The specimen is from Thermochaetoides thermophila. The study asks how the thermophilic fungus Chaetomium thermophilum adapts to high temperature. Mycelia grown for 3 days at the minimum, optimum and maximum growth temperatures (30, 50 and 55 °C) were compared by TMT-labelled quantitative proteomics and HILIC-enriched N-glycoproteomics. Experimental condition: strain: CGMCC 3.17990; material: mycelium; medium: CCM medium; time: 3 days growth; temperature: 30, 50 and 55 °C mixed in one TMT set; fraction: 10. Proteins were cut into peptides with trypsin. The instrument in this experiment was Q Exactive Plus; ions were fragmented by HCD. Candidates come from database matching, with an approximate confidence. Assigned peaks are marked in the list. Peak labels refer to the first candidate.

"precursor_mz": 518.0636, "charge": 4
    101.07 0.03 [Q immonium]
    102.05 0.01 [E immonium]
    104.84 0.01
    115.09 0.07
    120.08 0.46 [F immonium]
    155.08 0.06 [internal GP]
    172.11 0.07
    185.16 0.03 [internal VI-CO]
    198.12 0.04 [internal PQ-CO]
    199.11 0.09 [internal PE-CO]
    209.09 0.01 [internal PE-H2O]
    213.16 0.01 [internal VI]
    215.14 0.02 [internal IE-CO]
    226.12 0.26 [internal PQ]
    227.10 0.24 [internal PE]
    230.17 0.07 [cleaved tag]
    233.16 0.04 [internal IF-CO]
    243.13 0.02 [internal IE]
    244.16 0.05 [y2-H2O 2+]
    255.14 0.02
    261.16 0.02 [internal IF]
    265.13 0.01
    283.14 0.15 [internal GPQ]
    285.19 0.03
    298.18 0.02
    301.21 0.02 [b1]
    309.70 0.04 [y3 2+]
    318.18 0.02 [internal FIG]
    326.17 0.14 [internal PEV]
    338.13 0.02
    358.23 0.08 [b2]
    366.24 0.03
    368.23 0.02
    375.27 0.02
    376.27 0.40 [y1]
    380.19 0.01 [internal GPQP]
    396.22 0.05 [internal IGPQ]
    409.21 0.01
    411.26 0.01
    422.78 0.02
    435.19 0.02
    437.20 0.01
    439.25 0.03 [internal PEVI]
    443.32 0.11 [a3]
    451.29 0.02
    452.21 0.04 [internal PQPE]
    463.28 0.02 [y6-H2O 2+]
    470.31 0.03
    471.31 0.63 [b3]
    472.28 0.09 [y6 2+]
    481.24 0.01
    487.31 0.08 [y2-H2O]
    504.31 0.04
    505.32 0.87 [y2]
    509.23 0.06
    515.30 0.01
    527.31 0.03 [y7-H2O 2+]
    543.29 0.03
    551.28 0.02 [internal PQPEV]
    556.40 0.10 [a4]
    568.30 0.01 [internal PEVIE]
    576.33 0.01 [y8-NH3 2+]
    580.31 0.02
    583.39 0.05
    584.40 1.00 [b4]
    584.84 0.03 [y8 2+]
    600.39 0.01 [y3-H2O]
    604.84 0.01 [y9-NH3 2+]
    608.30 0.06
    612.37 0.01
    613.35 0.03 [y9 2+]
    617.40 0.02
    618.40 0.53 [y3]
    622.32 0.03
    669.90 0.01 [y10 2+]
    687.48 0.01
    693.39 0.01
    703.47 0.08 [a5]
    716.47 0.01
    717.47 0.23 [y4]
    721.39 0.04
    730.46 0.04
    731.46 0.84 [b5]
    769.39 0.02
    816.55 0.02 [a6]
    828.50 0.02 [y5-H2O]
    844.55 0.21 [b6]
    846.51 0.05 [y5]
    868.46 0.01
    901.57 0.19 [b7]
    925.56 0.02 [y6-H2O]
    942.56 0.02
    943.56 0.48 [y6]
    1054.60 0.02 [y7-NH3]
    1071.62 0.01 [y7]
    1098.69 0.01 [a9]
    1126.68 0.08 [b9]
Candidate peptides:
1. (tmt)-AGLIFIGPQPEVIEK(tmt) - high, 99%
PTMs: a TMT 6/10/11-plex tag on the N-terminus and a TMT 6/10/11-plex tag on K15 | Elemental formula: C92[13C]8H163N19[15N]2O25 | Calculated mass: 2068.2338 Da | Precursor error: -4.1 ppm | Bond coverage: 14 of 14 | Taxon: Chaetomium thermophilum | Precursor neutral mass: 2068.225 Da